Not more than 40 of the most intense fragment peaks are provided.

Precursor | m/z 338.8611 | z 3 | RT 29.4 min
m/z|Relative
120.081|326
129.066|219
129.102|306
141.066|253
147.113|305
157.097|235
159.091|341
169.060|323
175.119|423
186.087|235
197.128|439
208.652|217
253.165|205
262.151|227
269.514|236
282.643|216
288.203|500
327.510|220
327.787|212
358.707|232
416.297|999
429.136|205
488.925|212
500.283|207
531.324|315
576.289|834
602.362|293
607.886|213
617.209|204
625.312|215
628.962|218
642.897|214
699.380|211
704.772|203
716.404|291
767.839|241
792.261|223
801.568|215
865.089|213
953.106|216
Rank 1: QQQVDKIR (prob. 98%)
Molecular formula: C42H75N15O14 | Calculated mass: 1013.5618 Da | Precursor error: -0.3 ppm | Share of listed intensity explained: 21% | Bonds covered: 4 of 7 | From protein: Calponin-homology (CH) domain-containing protein (CHLRE_16g680232v5, A0A2K3CU18) | Protein positions: 551-558 | Organism: Chlamydomonas reinhardtii | Observed mass: 1013.561 Da | Stretches of unproven order: Q1-V4
Peak identities: 175.119 = y1, 288.203 = y2, 416.297 = y3, 208.652 = y3++, 531.324 = y4

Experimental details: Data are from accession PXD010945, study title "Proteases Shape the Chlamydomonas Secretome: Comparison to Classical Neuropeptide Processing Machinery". This sample is of Chlamydomonas reinhardtii origin. Soluble secretome of mating Chlamydomonas reinhardtii gametes (plus and minus mixed) was analysed to find proteases and cleaved extracellular matrix proteins such as pherophorins. Proteins were fractionated by SDS-PAGE gel slices and identified by LC-MS/MS. Runs are replicate secretome preparations without a comparison between conditions. The sample: material: soluble secretome of mating gametes; extract: SDS-PAGE gel slice, tryptic digest. Protease used: trypsin. Data were collected on Orbitrap Fusion.